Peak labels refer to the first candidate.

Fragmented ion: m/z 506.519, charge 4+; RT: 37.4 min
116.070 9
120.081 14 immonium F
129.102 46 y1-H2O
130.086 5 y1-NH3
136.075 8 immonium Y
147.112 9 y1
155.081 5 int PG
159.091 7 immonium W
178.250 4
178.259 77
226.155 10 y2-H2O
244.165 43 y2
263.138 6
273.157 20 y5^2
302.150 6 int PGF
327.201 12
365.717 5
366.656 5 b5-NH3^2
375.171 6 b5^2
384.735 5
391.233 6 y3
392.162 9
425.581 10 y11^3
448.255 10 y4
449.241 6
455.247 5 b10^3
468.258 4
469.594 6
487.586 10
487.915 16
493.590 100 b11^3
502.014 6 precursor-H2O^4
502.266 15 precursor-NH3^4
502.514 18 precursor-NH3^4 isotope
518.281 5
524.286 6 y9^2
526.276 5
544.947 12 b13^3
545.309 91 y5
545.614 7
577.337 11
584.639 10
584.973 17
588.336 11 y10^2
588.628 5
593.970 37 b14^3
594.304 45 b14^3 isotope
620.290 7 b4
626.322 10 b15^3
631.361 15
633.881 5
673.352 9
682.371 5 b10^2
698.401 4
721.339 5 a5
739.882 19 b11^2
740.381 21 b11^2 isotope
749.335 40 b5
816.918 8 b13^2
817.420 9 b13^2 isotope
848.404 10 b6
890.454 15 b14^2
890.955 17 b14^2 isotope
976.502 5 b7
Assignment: WRYNEVKKKMDPGFPK
Match confidence: high
Also possible: none found
Theoretical neutral mass: 2022.0509 Da
Explained intensity: 73%
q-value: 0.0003
From protein: 72 kDa type IV collagenase (MMP2, P08253)
Species: Homo sapiens
Precursor neutral mass: 2022.047 Da
Stretches of unproven order: W1-N4, K8-M10

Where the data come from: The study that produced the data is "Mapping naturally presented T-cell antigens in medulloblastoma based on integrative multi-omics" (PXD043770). The biological source of the sample is Homo sapiens. The peptides under study were measured in the absence of a protease digestion step. Acquisition details: instrument Orbitrap Fusion Lumos, fragmentation HCD.